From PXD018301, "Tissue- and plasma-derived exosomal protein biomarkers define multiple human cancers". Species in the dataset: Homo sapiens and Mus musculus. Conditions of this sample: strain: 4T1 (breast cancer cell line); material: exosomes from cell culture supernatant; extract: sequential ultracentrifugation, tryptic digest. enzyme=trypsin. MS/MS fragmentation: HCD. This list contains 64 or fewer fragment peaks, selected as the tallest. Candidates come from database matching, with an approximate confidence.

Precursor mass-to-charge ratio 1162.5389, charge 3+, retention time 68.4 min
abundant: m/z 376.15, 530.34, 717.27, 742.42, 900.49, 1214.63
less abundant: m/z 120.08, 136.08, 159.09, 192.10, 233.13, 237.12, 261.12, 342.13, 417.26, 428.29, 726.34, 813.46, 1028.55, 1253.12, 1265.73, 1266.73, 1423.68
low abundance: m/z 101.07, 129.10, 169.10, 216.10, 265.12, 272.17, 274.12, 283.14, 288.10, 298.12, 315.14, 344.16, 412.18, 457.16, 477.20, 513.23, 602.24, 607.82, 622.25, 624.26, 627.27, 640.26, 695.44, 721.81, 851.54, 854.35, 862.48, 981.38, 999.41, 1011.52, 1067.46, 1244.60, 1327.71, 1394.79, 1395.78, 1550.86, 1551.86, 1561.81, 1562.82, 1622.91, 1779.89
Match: unassigned